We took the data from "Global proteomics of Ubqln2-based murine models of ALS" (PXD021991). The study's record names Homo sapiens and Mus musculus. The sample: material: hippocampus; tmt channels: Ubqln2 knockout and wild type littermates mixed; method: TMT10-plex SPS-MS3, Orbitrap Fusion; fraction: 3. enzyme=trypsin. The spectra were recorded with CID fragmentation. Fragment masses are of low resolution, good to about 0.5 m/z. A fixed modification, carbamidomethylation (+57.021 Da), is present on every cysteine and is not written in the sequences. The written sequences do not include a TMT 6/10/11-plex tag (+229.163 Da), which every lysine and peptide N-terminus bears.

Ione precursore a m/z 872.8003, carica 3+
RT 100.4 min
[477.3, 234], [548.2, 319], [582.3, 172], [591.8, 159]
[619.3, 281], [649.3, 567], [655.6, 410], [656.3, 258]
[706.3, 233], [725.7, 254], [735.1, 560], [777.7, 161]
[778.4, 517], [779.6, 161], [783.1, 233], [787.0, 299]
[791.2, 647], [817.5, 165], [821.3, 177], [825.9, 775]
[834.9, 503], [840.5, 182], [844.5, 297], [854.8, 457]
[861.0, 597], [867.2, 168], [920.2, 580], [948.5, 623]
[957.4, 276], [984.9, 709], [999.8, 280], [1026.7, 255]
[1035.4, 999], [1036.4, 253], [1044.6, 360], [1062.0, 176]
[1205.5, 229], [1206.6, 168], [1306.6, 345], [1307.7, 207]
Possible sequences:
  TSSNPGALSHETGLSGLETATK (prob. 99%)
Modifications: only the fixed ones; Molecular formula: C105[13C]8H188N28[15N]2O40; Monoisotopic mass: 2615.3808 Da; Cleavages seen: 13 of 21; From protein: Oxidation resistance protein 1 (Oxr1, Q4KMM3); Organism: Mus musculus
Peak identities:
1035.4 y8 or b19^2
825.9 b15-H2O^2
984.9 b18^2
791.2 b14^2
948.5 y7
920.2 b17^2
649.3 y4
735.1 b13^2
778.4 y5
834.9 b15^2
655.6 b11^2
1044.6 b9
1306.6 y11
548.2 y3
787.0 y13^2
844.5 b7
619.3 b4
999.8 y18^2
957.4 b8
477.3 y2
706.3 b12^2
1205.5 y10
1307.7 y11 13C
821.3 y14-H2O^2
1062.0 b20-NH3^2 or b20-H2O^2
1206.6 y10 13C
779.6 y5 13C
591.8 y15^3 or b10^2